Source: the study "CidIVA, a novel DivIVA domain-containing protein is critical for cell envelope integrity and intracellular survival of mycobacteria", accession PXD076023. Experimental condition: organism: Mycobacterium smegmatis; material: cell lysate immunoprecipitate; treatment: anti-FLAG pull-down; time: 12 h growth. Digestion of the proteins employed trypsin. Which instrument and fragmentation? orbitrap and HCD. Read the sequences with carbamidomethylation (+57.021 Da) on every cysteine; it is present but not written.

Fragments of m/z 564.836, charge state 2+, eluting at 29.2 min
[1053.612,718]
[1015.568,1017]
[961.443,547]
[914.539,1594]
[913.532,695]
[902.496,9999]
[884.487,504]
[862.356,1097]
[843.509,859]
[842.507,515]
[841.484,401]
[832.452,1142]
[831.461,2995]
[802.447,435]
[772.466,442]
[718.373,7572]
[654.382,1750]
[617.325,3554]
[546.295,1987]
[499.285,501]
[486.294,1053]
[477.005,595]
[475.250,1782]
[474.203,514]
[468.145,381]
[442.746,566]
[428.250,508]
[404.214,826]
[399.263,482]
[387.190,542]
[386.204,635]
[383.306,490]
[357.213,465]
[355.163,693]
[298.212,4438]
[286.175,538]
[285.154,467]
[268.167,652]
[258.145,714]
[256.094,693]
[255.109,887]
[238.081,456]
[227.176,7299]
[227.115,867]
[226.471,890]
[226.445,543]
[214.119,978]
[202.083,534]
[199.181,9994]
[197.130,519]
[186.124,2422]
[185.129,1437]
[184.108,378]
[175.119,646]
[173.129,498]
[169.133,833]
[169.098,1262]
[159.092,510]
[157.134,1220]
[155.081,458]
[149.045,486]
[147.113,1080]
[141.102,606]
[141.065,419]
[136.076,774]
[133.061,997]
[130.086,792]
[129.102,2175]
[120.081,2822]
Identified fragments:
y1 +K 147.113
y3 +QE 404.214
y4 +A 475.250
y6 +AA 617.325
y7 +T 718.373
y8 +L 831.461
y9 +A 902.496
y10 +L 1015.568
b2 +LL 227.176
b3 +A 298.212
y1-H2O 129.102
y1-NH3 130.086
y2-H2O 258.145
y3-H2O 386.204
y3-NH3 387.190
y9-H2O 884.487
y9-H2O++ 442.746
y10-H2O++ 499.285
a2 199.181
LA-CO internal 157.134
LA internal 185.129
AAA internal 214.119
ALT-H2O internal 268.167
ALT internal 286.175
ALTA internal 357.213
LALT internal 399.263
Putative peptide: LLALTAAAQEK
Confidence in the match: 99%
Elemental formula: C50H89N13O16 | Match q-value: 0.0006 | Neutral mass: 1127.657 Da | Order not shown by the fragments: Q9-E10